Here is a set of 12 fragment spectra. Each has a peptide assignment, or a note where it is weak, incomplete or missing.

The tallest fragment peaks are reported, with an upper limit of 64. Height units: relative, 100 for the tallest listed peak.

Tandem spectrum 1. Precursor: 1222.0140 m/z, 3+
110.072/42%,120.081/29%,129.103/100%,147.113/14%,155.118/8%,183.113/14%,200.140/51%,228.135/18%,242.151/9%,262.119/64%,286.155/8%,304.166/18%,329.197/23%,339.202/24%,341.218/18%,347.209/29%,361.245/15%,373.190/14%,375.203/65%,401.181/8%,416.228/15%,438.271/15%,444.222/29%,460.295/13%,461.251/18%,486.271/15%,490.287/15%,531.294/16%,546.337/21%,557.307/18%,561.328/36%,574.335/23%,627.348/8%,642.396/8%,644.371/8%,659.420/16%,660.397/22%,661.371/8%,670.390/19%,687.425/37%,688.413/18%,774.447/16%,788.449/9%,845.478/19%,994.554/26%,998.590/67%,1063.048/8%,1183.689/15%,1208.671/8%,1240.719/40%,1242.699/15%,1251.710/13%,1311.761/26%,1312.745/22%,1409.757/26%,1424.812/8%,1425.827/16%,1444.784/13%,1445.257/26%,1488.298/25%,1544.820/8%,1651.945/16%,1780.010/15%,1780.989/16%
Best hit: AKFNLLSASEVSGTGLVHAGANLLAGGKPIQVAETLK picked at isotope +2 99%
Mods: none | Molecular formula: C163H273N45O50 | Share of listed intensity explained: 80% | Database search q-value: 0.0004
Annotated peaks:
| m/z | ion |
|---|---|
| 147.113 | y(1) |
| 361.245 | y(3) |
| 490.287 | y(4) |
| 561.328 | y(5) |
| 660.397 | y(6) |
| 788.449 | y(7) |
| 998.590 | y(9) |
| 1183.689 | y(11) |
| 1240.719 | y(12) |
| 1311.761 | y(13) |
| 1651.945 | y(16) |
| 1780.010 | y(18) |
| 994.554 | y(20)^2 |
| 1251.710 | y(26)^2 |
| 1444.784 | y(30)^2 |
| 1488.298 | y(31)^2 |
| 200.140 | b(2) |
| 347.209 | b(3) |
| 461.251 | b(4) |
| 574.335 | b(5) |
| 687.425 | b(6) |
| 774.447 | b(7) |
| 845.478 | b(8) |
| 531.294 | b(10)^2 |
| 1063.048 | b(22)^2 |
| 129.103 | y(1)-H2O |
| 1242.699 | y(26)-H2O^2 |
| 183.113 | b(2)-NH3 |
| 329.197 | b(3)-H2O |
| 444.222 | b(4)-NH3 |
| 557.307 | b(5)-NH3 |
| 670.390 | b(6)-NH3 |
| 546.337 | a(5) |
| 659.420 | a(6) |
| 228.135 | internal-NL |
| 242.151 | internal-IQ |
| 262.119 | internal-FN |
| 339.202 | internal-PIQ |
| 341.218 | internal-NLL |
| 375.203 | internal-FNL |
| 438.271 | internal-PIQV |
| 110.072 | immonium H |
| 120.081 | immonium F |

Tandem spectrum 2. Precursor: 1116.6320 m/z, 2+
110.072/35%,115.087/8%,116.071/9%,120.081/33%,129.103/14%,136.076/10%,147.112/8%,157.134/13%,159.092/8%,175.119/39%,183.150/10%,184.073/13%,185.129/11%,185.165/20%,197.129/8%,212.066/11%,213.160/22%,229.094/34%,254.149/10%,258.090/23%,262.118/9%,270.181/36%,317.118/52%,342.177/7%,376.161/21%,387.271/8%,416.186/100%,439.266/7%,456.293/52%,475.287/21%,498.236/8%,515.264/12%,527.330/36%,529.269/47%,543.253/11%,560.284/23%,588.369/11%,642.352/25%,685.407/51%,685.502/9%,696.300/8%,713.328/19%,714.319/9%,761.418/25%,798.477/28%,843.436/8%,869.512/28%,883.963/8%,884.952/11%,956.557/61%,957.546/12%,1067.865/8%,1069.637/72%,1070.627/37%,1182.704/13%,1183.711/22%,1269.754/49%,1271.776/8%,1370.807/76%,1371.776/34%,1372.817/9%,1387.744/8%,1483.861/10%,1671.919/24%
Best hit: ALNNFSTLTSIISALGTAPIAR picked at isotope +1 99%
Mods: none | Molecular formula: C99H167N27O31 | Share of listed intensity explained: 49% | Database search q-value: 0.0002
Annotated peaks:
| m/z | ion |
|---|---|
| 175.119 | y(1) |
| 456.293 | y(4) |
| 527.330 | y(5) |
| 685.407 | y(7) |
| 798.477 | y(8) |
| 869.512 | y(9) |
| 956.557 | y(10) |
| 1069.637 | y(11) |
| 1182.704 | y(12) |
| 1269.754 | y(13) |
| 1370.807 | y(14) |
| 1483.861 | y(15) |
| 185.129 | b(2) |
| 560.284 | b(5) |
| 439.266 | y(4)-NH3 |
| 543.253 | b(5)-NH3 |
| 843.436 | b(8)-H2O |
| 157.134 | a(2) |
| 229.094 | internal-NN |
| 262.118 | internal-NF |
| 342.177 | internal-LNN |
| 376.161 | internal-NNF |
| 120.081 | immonium F |
| 1183.711 | y(12) M+1 |

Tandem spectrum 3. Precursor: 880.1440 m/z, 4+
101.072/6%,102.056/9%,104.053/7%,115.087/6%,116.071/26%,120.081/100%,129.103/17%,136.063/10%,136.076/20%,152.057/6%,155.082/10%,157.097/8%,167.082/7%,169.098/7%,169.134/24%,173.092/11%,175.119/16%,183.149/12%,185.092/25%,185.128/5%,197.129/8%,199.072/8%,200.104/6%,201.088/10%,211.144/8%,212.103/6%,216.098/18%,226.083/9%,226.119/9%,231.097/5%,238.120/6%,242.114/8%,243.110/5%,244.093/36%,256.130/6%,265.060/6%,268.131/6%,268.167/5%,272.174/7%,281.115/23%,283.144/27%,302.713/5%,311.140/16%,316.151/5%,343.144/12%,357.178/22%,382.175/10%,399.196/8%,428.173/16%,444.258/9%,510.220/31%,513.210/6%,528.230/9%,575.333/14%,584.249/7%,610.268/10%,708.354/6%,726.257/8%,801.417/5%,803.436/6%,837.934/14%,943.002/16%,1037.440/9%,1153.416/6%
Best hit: YFATTAAAQATGPLMGAATEAGNPVPSGGEPMNTS(+79.97)P picked at isotope +2 60%
Annotated peaks:
| m/z | ion |
|---|---|
| 116.071 | y(1) |
| 726.257 | y(6) |
| 1153.416 | y(11) |
| 311.140 | b(2) |
| 382.175 | b(3) |
| 185.092 | y(2)-H3PO4 |
| 265.060 | y(2)-H2O |
| 283.144 | a(2) |
| 200.104 | internal-GAA |
| 226.083 | internal-GGE-H2O |
| 238.120 | internal-TGP-H2O |
| 242.114 | internal-PSG |
| 243.110 | internal-AGN |
| 244.093 | internal-GGE |
| 256.130 | internal-TGP |
| 268.167 | internal-GPL |
| 343.144 | internal-PMN |
| 101.072 | immonium Q |
| 102.056 | immonium E |
| 104.053 | immonium M |
| 120.081 | immonium F |
| 136.076 | immonium Y |

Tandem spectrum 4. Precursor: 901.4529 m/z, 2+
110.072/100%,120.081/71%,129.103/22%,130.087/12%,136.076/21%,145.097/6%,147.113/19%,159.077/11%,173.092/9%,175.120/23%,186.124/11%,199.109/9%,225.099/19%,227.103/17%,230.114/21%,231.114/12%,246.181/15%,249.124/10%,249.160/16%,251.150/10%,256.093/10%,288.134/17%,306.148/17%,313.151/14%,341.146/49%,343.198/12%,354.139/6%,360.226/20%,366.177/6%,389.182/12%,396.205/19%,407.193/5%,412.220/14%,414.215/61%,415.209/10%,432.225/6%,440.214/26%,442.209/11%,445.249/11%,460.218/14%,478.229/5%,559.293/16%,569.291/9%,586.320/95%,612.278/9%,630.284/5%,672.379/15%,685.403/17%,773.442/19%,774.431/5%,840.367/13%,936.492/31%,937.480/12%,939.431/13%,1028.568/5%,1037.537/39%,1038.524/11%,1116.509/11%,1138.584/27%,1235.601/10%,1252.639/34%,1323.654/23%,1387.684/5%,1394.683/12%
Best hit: TGFTAANTTYTLNNGVR picked at isotope +1 99%
Mods: none | Molecular formula: C77H121N23O27 | Share of listed intensity explained: 34% | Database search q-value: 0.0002
Annotated peaks:
| m/z | ion |
|---|---|
| 175.120 | y(1) |
| 445.249 | y(4) |
| 559.293 | y(5) |
| 672.379 | y(6) |
| 936.492 | y(8) |
| 1037.537 | y(9) |
| 1138.584 | y(10) |
| 1252.639 | y(11) |
| 1323.654 | y(12) |
| 1394.683 | y(13) |
| 159.077 | b(2) |
| 306.148 | b(3) |
| 407.193 | b(4) |
| 478.229 | b(5) |
| 1235.601 | y(11)-NH3 |
| 288.134 | b(3)-H2O |
| 389.182 | b(4)-H2O |
| 460.218 | b(5)-H2O |
| 120.081 | immonium F |
| 136.076 | immonium Y |

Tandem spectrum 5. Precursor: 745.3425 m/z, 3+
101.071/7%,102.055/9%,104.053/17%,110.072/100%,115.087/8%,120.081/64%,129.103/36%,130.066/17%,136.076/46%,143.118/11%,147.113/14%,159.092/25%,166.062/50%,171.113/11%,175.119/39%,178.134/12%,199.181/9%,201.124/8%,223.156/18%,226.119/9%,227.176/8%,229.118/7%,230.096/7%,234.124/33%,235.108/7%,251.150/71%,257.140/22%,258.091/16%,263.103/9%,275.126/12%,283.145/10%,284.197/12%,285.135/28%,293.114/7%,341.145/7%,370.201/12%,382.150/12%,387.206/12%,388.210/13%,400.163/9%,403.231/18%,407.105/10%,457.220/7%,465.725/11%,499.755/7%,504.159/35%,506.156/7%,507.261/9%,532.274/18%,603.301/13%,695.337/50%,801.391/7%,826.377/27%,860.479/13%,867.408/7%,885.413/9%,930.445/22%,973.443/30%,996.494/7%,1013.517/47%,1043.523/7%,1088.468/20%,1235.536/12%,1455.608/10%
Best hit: IHHFDKGYFDFMYEVER picked at isotope +1 99%
Mods: none | Molecular formula: C105H141N25O28S | Share of listed intensity explained: 56% | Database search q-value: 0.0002
Annotated peaks:
| m/z | ion |
|---|---|
| 175.119 | y(1) |
| 403.231 | y(3) |
| 532.274 | y(4) |
| 695.337 | y(5) |
| 826.377 | y(6) |
| 973.443 | y(7) |
| 1088.468 | y(8) |
| 1235.536 | y(9) |
| 1455.608 | y(11) |
| 251.150 | b(2) |
| 388.210 | b(3) |
| 370.201 | b(3)-H2O |
| 223.156 | a(2) |
| 201.124 | internal-EV-CO |
| 229.118 | internal-EV |
| 235.108 | internal-FD-CO |
| 257.140 | internal-HF-CO |
| 263.103 | internal-FD |
| 275.126 | internal-HH |
| 285.135 | internal-HF |
| 293.114 | internal-YE |
| 400.163 | internal-HFD |
| 102.055 | immonium E |
| 104.053 | immonium M |
| 110.072 | immonium H |
| 120.081 | immonium F |
| 136.076 | immonium Y |

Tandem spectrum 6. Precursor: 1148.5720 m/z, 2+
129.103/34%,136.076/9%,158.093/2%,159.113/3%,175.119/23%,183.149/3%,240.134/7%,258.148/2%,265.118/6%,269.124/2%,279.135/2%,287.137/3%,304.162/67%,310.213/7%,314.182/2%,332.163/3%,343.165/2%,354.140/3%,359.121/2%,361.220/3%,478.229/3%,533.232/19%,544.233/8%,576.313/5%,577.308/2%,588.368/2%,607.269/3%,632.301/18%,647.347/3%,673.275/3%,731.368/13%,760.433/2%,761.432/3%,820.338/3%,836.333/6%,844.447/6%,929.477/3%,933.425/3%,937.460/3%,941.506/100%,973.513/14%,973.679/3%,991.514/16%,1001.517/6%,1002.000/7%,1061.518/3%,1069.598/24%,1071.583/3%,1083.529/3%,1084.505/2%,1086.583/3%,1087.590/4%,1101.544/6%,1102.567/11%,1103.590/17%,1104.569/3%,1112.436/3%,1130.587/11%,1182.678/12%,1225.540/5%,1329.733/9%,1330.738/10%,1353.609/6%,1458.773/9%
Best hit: YEKGENDEFLKPIVVGGDER picked at isotope +2 99%
Mods: none | Molecular formula: C101H156N26O35 | Share of listed intensity explained: 64% | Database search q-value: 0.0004
Annotated peaks:
| m/z | ion |
|---|---|
| 175.119 | y(1) |
| 304.162 | y(2) |
| 533.232 | y(5) |
| 632.301 | y(6) |
| 731.368 | y(7) |
| 844.447 | y(8) |
| 941.506 | y(9) |
| 1069.598 | y(10) |
| 1182.678 | y(11) |
| 1329.733 | y(12) |
| 1458.773 | y(13) |
| 937.460 | y(17)^2 |
| 1001.517 | y(18)^2 |
| 478.229 | b(4) |
| 607.269 | b(5) |
| 836.333 | b(7) |
| 1112.436 | b(9) |
| 1225.540 | b(10) |
| 1353.609 | b(11) |
| 158.093 | y(1)-NH3 |
| 287.137 | y(2)-NH3 |
| 929.477 | b(17)-H2O^2 |
| 265.118 | a(2) |
| 310.213 | internal-PIV |
| 359.121 | internal-END |
| 136.076 | immonium Y |
| 1330.738 | y(12) M+1 |

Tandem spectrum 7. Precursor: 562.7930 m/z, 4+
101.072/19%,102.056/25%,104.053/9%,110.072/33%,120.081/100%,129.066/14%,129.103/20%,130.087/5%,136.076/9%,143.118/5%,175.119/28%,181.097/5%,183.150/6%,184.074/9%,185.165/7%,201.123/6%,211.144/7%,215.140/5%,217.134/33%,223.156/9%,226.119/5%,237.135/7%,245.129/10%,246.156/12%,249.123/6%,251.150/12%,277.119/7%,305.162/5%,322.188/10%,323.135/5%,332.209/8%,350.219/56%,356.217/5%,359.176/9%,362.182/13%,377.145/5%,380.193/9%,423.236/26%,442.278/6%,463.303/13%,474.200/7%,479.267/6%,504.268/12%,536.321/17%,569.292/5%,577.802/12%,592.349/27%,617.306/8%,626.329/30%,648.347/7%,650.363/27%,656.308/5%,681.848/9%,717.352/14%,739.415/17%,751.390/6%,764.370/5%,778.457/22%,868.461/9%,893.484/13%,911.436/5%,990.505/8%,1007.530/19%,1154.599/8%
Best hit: LVHIEFEQPFNDKNITFR picked at isotope +1 95%
Mods: none | Molecular formula: C104H155N27O29 | Share of listed intensity explained: 79% | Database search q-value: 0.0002
Annotated peaks:
| m/z | ion |
|---|---|
| 175.119 | y(1) |
| 322.188 | y(2) |
| 423.236 | y(3) |
| 536.321 | y(4) |
| 650.363 | y(5) |
| 778.457 | y(6) |
| 893.484 | y(7) |
| 1007.530 | y(8) |
| 504.268 | y(8)^2 |
| 1154.599 | y(9) |
| 577.802 | y(9)^2 |
| 626.329 | y(10)^2 |
| 350.219 | b(3) |
| 463.303 | b(4) |
| 592.349 | b(5) |
| 739.415 | b(6) |
| 868.461 | b(7) |
| 305.162 | y(2)-NH3 |
| 990.505 | y(8)-NH3 |
| 569.292 | y(9)-NH3^2 |
| 681.848 | y(11)-NH3^2 |
| 332.209 | b(3)-H2O |
| 185.165 | a(2) |
| 215.140 | internal-IT |
| 217.134 | internal-PF-CO |
| 223.156 | internal-HI-CO |
| 226.119 | internal-QP |
| 237.135 | internal-VH |
| 245.129 | internal-PF |
| 249.123 | internal-TF |
| 251.150 | internal-HI |
| 277.119 | internal-EF |
| 362.182 | internal-HIE-H2O |
| 377.145 | internal-FND |
| 380.193 | internal-HIE |
| 474.200 | internal-PFND |
| 101.072 | immonium Q |
| 102.056 | immonium E |
| 110.072 | immonium H |
| 120.081 | immonium F |

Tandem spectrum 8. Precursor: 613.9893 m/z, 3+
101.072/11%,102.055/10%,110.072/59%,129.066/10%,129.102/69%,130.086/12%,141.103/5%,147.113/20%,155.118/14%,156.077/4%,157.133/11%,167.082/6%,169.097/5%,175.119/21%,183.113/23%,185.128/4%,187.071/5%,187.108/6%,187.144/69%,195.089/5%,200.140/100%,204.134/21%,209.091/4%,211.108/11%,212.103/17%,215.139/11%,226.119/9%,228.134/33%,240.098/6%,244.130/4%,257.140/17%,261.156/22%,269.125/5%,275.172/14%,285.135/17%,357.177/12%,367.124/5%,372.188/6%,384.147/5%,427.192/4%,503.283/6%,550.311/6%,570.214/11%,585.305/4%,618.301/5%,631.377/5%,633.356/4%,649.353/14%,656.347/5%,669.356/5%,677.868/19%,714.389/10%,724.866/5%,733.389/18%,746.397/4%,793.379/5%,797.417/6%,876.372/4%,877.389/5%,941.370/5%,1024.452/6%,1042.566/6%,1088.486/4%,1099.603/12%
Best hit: NLEQGPTGPAKDKLENK picked at isotope +1 90%; alternatively NLEQ(+0.98)GPTGPAKDKLENK 10%
The extra dalton could be deamidation or an isotope peak.
Mods: none | Molecular formula: C78H131N23O28 | Share of listed intensity explained: 48% | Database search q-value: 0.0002
Annotated peaks, assuming the first:
| m/z | ion |
|---|---|
| 147.113 | y(1) |
| 261.156 | y(2) |
| 503.283 | y(4) |
| 631.377 | y(5) |
| 746.397 | y(6) |
| 1099.603 | y(10) |
| 550.311 | y(10)^2 |
| 649.353 | y(12)^2 |
| 677.868 | y(13)^2 |
| 228.134 | b(2) |
| 357.177 | b(3) |
| 129.102 | y(1)-H2O |
| 130.086 | y(1)-NH3 |
| 244.130 | y(2)-NH3 |
| 372.188 | y(3)-H2O |
| 669.356 | y(13)-NH3^2 |
| 733.389 | y(14)-NH3^2 |
| 797.417 | y(15)-H2O^2 |
| 211.108 | b(2)-NH3 |
| 200.140 | a(2) |
| 226.119 | internal-GPA |
| 101.072 | immonium Q |
| 102.055 | immonium E |

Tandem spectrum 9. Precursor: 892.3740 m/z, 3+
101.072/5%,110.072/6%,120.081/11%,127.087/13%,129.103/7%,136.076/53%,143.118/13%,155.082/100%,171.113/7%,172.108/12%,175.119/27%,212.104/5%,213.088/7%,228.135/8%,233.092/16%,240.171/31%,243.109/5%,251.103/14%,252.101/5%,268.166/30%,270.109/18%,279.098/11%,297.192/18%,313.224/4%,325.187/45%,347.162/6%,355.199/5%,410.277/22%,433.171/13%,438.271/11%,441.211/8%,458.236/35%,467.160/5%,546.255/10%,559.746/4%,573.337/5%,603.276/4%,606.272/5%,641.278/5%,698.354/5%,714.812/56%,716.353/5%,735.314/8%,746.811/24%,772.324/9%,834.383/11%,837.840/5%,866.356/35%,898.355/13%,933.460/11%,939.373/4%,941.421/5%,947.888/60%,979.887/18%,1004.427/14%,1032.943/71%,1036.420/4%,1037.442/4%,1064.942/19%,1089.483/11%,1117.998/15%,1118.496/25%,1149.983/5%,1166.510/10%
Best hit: YDPGIGIYGMDFYC(+57.02)C(+57.02)M(+15.99)TRPGER picked at isotope +1 85%
Mods: carbamidomethylation on C14, carbamidomethylation on C15 and oxidation on M16 | Molecular formula: C115H168N30O36S4 | Share of listed intensity explained: 64% | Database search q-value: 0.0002
Annotated peaks:
| m/z | ion |
|---|---|
| 175.119 | y(1) |
| 458.236 | y(4) |
| 746.811 | y(11)^2 |
| 898.355 | y(14)^2 |
| 979.887 | y(15)^2 |
| 1036.420 | y(16)^2 |
| 1064.942 | y(17)^2 |
| 1149.983 | y(19)^2 |
| 279.098 | b(2) |
| 433.171 | b(4) |
| 546.255 | b(5) |
| 603.276 | b(6) |
| 716.353 | b(7) |
| 441.211 | y(4)-NH3 |
| 714.812 | y(11)-CH4SO^2 |
| 866.356 | y(14)-CH4SO^2 |
| 947.888 | y(15)-CH4SO^2 |
| 1004.427 | y(16)-CH4SO^2 |
| 1032.943 | y(17)-CH4SO^2 |
| 1117.998 | y(19)-CH4SO^2 |
| 698.354 | b(7)-H2O |
| 251.103 | a(2) |
| 228.135 | internal-GIG |
| 268.166 | internal-PGI |
| 270.109 | internal-DPG |
| 325.187 | internal-PGIG |
| 438.271 | internal-PGIGI |
| 467.160 | internal-YGMD |
| 120.081 | immonium F |
| 136.076 | immonium Y |
| 1118.496 | y(19)-CH4SO^2 M+1 |

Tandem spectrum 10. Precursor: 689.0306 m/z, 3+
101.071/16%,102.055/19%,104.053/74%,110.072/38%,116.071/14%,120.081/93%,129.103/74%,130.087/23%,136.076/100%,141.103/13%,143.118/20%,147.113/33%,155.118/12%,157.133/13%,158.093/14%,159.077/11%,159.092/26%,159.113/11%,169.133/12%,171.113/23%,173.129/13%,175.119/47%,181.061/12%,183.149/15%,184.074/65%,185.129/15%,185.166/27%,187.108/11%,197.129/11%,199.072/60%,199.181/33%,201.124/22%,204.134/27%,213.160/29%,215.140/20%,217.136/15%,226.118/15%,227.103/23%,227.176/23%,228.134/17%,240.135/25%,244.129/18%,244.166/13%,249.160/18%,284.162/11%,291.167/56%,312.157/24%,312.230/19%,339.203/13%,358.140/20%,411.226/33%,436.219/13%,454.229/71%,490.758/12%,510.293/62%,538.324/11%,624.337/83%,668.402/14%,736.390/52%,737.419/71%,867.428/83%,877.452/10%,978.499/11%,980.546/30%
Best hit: LIILDEADAMTSTAQMALR picked at isotope +2 50%; alternatively ILC(+57.02)ERIRVTVGGGGGGNGHR 15%
More than one sequence is compatible with the scan.
Annotated peaks, assuming the first:
| m/z | ion |
|---|---|
| 175.119 | y(1) |
| 877.452 | y(8) |
| 978.499 | y(9) |
| 227.176 | b(2) |
| 158.093 | y(1)-NH3 |
| 199.181 | a(2) |
| 101.071 | immonium Q |
| 102.055 | immonium E |
| 104.053 | immonium M |

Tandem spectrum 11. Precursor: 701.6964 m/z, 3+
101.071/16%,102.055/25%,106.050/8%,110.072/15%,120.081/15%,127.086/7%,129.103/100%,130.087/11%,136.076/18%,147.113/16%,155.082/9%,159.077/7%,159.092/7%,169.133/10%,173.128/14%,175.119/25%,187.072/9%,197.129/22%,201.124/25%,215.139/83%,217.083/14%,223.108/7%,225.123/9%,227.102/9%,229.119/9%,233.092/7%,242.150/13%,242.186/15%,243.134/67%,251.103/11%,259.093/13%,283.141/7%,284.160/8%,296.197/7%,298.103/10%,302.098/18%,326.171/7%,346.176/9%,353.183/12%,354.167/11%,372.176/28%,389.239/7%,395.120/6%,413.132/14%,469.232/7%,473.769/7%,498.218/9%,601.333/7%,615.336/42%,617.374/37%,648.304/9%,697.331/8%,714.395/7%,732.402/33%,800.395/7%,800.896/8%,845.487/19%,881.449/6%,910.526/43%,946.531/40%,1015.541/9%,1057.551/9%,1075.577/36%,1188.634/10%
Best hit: LEELQGEDIETLDSNKIR picked at isotope +1 90%
Mods: none | Molecular formula: C88H148N24O35 | Share of listed intensity explained: 43% | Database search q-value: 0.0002
Annotated peaks:
| m/z | ion |
|---|---|
| 175.119 | y(1) |
| 617.374 | y(5) |
| 732.402 | y(6) |
| 845.487 | y(7) |
| 946.531 | y(8) |
| 473.769 | y(8)^2 |
| 1075.577 | y(9) |
| 243.134 | b(2) |
| 372.176 | b(3) |
| 714.395 | y(6)-H2O |
| 800.395 | y(14)-H2O^2 |
| 800.896 | y(14)-NH3^2 |
| 225.123 | b(2)-H2O |
| 354.167 | b(3)-H2O |
| 215.139 | a(2) |
| 302.098 | internal-GED |
| 101.071 | immonium Q |
| 102.055 | immonium E |

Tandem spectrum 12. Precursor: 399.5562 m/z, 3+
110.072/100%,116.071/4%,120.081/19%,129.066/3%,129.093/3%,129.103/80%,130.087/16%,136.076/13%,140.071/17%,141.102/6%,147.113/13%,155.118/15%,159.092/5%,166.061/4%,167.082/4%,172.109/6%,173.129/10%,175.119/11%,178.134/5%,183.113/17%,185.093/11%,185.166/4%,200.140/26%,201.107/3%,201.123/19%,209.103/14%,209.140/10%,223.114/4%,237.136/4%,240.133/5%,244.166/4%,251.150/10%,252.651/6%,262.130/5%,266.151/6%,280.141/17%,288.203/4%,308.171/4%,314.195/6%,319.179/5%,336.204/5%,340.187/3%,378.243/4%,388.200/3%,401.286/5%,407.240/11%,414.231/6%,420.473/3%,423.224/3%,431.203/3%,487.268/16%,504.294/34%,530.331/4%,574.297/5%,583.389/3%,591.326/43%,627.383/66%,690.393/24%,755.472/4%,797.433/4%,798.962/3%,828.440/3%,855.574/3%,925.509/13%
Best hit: NLAAHVSPAFR(+14.02) 85%
Mods: methylation on R11 | Molecular formula: C54H85N17O14 | Share of listed intensity explained: 42% | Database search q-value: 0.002
Annotated peaks:
| m/z | ion |
|---|---|
| 336.204 | y(2) |
| 407.240 | y(3) |
| 504.294 | y(4) |
| 252.651 | y(4)^2 |
| 591.326 | y(5) |
| 690.393 | y(6) |
| 414.231 | y(7)^2 |
| 172.109 | y(1)-NH3 |
| 319.179 | y(2)-NH3 |
| 487.268 | y(4)-NH3 |
| 574.297 | y(5)-NH3 |
| 200.140 | a(2) |
| 280.141 | internal-AAH |
| 308.171 | internal-AHV |
| 110.072 | immonium H |
| 120.081 | immonium F |

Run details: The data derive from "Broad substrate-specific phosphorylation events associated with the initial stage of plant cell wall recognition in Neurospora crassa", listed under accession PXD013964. Species of origin: Neurospora crassa. Protease: trypsin. Instrument for these spectra: Q Exactive.